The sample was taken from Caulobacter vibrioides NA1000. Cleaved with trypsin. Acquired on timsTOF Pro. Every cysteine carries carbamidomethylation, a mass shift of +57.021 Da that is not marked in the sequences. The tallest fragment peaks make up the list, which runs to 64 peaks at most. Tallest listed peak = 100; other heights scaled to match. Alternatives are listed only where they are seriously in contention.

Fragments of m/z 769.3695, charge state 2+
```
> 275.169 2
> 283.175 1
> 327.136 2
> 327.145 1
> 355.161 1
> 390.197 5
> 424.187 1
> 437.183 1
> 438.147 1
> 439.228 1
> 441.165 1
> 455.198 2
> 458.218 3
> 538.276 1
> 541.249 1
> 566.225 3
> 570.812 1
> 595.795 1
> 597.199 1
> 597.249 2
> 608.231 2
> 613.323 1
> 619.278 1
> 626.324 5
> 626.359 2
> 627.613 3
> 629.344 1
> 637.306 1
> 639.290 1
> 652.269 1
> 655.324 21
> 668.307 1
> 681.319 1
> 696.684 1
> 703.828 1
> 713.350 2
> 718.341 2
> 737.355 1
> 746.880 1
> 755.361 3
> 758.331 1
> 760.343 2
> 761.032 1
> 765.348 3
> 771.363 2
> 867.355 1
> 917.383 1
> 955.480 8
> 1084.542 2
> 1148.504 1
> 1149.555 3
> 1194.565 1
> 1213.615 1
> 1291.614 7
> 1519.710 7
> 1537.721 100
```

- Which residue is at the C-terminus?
  Lysine (K)

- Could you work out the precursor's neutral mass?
  Taking the proton mass 1.00728 off the m/z and then multiplying by 2 gives 1536.724 Da.

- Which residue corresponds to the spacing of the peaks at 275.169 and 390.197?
  Measured gap 115.028 versus residue mass 115.027: a match to aspartate (D).

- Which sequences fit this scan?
  GGNPEQSIEHVDAGK
Chance of being right: 99%

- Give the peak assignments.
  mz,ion
275.169,y3
390.197,y4
626.324,y6
755.361,y7
955.480,y9
655.324,y12^2
455.198,b5
737.355,y7-H2O
1194.565,y11-H2O
1291.614,y12-H2O
703.828,y13-NH3^2
437.183,b5-H2O
566.225,b6-NH3
652.269,b7-H2O
765.348,b8-H2O
1537.721,p
355.161,int(PEQ)